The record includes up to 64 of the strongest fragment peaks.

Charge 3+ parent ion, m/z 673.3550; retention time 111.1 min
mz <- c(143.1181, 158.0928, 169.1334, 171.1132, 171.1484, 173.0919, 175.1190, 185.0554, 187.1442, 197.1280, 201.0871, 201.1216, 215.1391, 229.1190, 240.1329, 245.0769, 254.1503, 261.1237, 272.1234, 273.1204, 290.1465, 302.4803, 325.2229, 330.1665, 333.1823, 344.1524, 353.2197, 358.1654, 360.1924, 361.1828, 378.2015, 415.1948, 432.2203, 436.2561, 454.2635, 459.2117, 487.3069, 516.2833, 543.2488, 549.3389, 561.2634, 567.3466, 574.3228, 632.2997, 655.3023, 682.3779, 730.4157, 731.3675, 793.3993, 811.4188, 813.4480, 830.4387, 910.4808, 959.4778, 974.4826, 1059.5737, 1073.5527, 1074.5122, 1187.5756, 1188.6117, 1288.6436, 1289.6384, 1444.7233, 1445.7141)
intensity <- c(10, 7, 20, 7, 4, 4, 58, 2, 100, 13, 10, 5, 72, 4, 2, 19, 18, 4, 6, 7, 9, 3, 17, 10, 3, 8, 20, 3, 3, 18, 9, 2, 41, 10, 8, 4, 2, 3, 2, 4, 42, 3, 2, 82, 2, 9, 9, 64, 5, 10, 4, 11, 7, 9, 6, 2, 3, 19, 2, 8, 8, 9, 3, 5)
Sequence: TLYPVGVTIDEVVAEAADR
Match confidence: 99%
Mass error: +3.2 ppm
Intensity explained: 87%
Bond coverage: 14 of 18
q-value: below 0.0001
Neutral mass: 2017.043 Da
Stretches of unproven order: T1-L2, P4-V5, G6-V7, T8-I9
Explained peaks: 175.1190: y1, 290.1465: y2, 361.1828: y3, 432.2203: y4, 561.2634: y5, 632.2997: y6, 731.3675: y7, 830.4387: y8, 959.4778: y9, 1074.5122: y10, 1288.6436: y12, 1444.7233: y14, 215.1391: b2, 378.2015: b3, 574.3228: b5, 730.4157: b7, 1059.5737: b10, 1188.6117: b11, 158.0928: y1-NH3, 273.1204: y2-NH3, 344.1524: y3-NH3, 415.1948: y4-NH3, 543.2488: y5-H2O, 197.1280: b2-H2O, 360.1924: b3-H2O, 813.4480: b8-H2O, 187.1442: a2, 143.1181: int. VA-CO, 171.1132: int. VA, 173.0919: int. AE-CO, 201.0871: int. AE, 201.1216: int. VT, 229.1190: int. ID, 245.0769: int. DE, 254.1503: int. PVG, 261.1237: int. YP, 272.1234: int. AEA, 330.1665: int. TID, 353.2197: int. PVGV, 454.2635: int. PVGVT, 459.2117: int. TIDE, 567.3466: int. PVGVTI, 1289.6384: y12 M+1, 1445.7141: y14 M+1

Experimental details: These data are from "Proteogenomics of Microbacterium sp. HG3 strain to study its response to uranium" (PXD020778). Sample origin: Microbacterium sp. Recorded for this sample: strain: HG3. The digesting enzyme was trypsin. The experiment used Q Exactive HF as its mass spectrometer.